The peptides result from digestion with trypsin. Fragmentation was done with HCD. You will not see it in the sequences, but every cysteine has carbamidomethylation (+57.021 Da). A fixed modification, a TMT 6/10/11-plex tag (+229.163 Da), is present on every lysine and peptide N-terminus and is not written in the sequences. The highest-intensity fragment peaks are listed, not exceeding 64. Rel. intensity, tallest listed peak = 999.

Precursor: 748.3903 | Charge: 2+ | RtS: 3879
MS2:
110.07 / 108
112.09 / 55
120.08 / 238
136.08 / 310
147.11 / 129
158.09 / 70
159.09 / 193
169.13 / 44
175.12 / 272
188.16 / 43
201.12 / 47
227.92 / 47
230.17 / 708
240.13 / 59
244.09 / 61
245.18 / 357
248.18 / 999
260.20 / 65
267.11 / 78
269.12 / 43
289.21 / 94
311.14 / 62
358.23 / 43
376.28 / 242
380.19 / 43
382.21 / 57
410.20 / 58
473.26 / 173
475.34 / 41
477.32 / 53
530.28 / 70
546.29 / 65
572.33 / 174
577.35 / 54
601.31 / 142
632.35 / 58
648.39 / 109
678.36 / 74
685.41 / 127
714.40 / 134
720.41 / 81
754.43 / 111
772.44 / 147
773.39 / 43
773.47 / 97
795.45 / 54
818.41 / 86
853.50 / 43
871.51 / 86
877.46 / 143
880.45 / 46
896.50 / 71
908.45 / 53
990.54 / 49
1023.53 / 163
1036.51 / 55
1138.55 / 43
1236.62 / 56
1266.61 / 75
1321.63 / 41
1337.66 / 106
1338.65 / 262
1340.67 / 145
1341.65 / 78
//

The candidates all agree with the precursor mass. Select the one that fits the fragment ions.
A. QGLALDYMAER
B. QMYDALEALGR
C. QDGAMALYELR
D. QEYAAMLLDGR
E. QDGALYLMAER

Choice E (QDGALYLMAER). Matched fragment ions of the b and y series: 4 for A, 3 for B, 7 for C, 3 for D and 10 for E.

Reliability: 99%
Assignments:
m/z 112.09: imm(R-NH3)
m/z 136.08: imm(Y)
m/z 158.09: y1-NH3
m/z 175.12: y1
m/z 230.17: intact tag
m/z 244.09: internal-DGA
m/z 358.23: b1
m/z 473.26: b2
m/z 530.28: b3
m/z 601.31: b4
m/z 714.40: b5
m/z 877.46: b6
m/z 990.54: b7
m/z 1023.53: y9
m/z 1138.55: y10